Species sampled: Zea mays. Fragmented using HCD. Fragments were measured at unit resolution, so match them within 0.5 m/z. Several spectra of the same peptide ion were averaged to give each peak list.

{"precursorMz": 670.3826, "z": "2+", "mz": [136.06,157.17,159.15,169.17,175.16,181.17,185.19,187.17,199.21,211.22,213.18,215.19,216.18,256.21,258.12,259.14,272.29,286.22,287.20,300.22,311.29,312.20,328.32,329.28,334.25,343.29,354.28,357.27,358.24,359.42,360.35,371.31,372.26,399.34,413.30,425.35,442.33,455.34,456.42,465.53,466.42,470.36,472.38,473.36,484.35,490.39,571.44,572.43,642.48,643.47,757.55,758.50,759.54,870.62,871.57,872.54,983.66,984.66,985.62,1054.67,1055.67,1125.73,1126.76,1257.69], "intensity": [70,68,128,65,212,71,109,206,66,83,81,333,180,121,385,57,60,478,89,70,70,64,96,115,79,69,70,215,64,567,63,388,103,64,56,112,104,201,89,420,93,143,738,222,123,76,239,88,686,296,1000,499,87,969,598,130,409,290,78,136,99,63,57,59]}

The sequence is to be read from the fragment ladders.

The precursor has m/z 670.3826 and charge 2+, which gives a neutral mass of 1338.751 Da.

y ions read from the C-terminal end; the starting point is water plus a proton (19.018):
y1 175.16: +156.14 = R
y ion 472.38: +297.22 = an unresolved gap
y ion 571.44: +99.06 = V
y ion 642.48: +71.04 = A
y ion 757.55: +115.07 = D
y ion 870.62: +113.07 = L/I
y ion 983.66: +113.04 = L/I
y ion 1054.67: +71.01 = A
y ion 1125.73: +71.06 = A
The gap from the last y ion to the whole peptide (MH+) is 214.03, which corresponds to perhaps D + V, or L/I + T (order unknown)

b ions read from the N-terminal end; the starting point is a proton (1.007):
b2 215.19: +214.18 = perhaps D + V, or L/I + T (order unknown)
b3 286.22: +71.03 = A
b4 357.27: +71.05 = A
b5 470.36: +113.09 = L/I

These singly charged ions give only part of the sequence: [214.18]AALLDAV[297.22]R. L is written for L/I.

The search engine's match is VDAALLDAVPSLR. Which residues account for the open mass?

- VD: calculated 214.095, observed 214.18
- PSL: calculated 297.169, observed 297.22
The whole peptide comes to 1338.751 Da, against 1338.751 measured.

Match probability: 99%
Assigned peaks: 175.16 -> y1, 472.38 -> y4, 571.44 -> y5, 642.48 -> y6, 757.55 -> y7, 870.62 -> y8, 983.66 -> y9, 1054.67 -> y10, 1125.73 -> y11, 215.19 -> b2, 286.22 -> b3, 357.27 -> b4, 470.36 -> b5, 157.17 -> y1-H2O, 455.34 -> y4-NH3, 187.17 -> a2, 258.12 -> a3, 329.28 -> a4, 442.33 -> a5, 473.36 -> y4 iso1, 572.43 -> y5 iso1, 643.47 -> y6 iso1, 758.50 -> y7 iso1, 871.57 -> y8 iso1, 984.66 -> y9 iso1, 1055.67 -> y10 iso1, 1126.76 -> y11 iso1